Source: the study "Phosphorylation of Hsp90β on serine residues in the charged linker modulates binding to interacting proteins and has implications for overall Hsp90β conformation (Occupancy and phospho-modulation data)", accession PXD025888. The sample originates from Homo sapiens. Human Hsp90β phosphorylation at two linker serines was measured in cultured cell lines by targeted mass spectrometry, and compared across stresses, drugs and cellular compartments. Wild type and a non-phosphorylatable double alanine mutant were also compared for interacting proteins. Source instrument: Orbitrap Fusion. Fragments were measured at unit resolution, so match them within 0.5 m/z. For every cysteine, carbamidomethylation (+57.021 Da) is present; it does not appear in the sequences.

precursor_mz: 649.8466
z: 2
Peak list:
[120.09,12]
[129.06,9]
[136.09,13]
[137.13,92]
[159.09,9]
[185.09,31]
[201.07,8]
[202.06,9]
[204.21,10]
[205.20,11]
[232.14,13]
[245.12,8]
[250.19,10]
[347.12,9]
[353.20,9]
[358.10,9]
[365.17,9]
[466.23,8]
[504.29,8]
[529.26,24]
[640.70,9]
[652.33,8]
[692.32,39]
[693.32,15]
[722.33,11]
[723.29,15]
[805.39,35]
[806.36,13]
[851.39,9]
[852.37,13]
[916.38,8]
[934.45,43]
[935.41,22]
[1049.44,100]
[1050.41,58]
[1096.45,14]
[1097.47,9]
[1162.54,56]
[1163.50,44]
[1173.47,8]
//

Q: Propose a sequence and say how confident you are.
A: K[+8.0142]LDELYGTWR[+10.0083]
ID confidence: secure
Runners-up: none

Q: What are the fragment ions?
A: y1 (185.09), y4 (529.26), y5 (692.32), y6 (805.39), y7 (934.45), y8 (1049.44), y9 (1162.54), b2 (250.19), b3 (365.17), y2-H2O (353.20), y7-H2O (916.38), b2-H2O (232.14), b9-H2O (1096.45), a4 (466.23), b3-H2O or y5++ (347.12), p-H2O++ (640.70), imm. Y (136.09), imm. W (159.09), y5 isotope (693.32), y6 isotope (806.36), y7 isotope (935.41), y8 isotope (1050.41), b9-H2O isotope (1097.47), y9 isotope (1163.50)

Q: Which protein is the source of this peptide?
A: Large ribosomal subunit protein uL4 (RPL4, P36578), residues 259 to 268.